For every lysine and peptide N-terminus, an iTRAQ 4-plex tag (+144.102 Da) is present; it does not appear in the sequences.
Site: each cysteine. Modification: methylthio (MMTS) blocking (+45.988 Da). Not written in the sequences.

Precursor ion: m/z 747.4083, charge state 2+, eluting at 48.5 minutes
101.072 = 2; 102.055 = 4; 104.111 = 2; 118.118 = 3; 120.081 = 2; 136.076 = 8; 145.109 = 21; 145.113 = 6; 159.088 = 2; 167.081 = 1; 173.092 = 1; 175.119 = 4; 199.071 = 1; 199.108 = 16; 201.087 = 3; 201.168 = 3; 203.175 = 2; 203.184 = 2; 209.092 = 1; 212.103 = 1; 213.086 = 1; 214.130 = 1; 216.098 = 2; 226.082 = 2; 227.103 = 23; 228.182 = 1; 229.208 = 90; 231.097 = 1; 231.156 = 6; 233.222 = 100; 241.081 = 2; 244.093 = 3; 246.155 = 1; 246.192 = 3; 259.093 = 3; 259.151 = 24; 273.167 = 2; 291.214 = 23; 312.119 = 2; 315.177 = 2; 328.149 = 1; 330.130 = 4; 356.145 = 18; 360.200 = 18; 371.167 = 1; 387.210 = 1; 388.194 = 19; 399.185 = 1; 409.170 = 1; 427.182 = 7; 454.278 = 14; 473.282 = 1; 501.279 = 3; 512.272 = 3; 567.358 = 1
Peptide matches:
1. NEIPEEALYK (high)
Modifications: only the fixed ones
Molecular formula: C62[13C]6H108N14[15N]2O21
Error: +0.2 ppm
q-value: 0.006
Source protein: Plasma membrane calcium-transporting ATPase 1 (Atp2b1, G5E829)
Neutral mass: 1492.802 Da
Stretches of unproven order: P4-A7
Marked peaks:
101.072 = 2 ?; 102.055 = 4 immonium E; 104.111 = 2 ?; 118.118 = 3 ?; 120.081 = 2 ?; 136.076 = 8 immonium Y; 145.109 = 21 whole tag; 145.113 = 6 ?; 159.088 = 2 ?; 167.081 = 1 ?; 173.092 = 1 ?; 175.119 = 4 ?; 199.071 = 1 ?; 199.108 = 16 ?; 201.087 = 3 ?; 201.168 = 3 ?; 203.175 = 2 ?; 203.184 = 2 ?; 209.092 = 1 ?; 212.103 = 1 ?; 213.086 = 1 ?; 214.130 = 1 ?; 216.098 = 2 ?; 226.082 = 2 ?; 227.103 = 23 ?; 228.182 = 1 ?; 229.208 = 90 ?; 231.097 = 1 ?; 231.156 = 6 a1; 233.222 = 100 ?; 241.081 = 2 ?; 244.093 = 3 ?; 246.155 = 1 ?; 246.192 = 3 ?; 259.093 = 3 ?; 259.151 = 24 b1; 273.167 = 2 ?; 291.214 = 23 y1; 312.119 = 2 internal-EEA-H2O; 315.177 = 2 ?; 328.149 = 1 ?; 330.130 = 4 internal-EEA; 356.145 = 18 internal-PEE; 360.200 = 18 a2; 371.167 = 1 b2-NH3; 387.210 = 1 ?; 388.194 = 19 b2; 399.185 = 1 ?; 409.170 = 1 ?; 427.182 = 7 internal-PEEA; 454.278 = 14 y2; 473.282 = 1 a3; 501.279 = 3 b3; 512.272 = 3 ?; 567.358 = 1 y3

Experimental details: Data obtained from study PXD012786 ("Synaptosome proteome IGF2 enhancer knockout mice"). The sample was taken from Mus musculus. Cleaved with trypsin. The mass spectrometer used for acquisition was Q Exactive.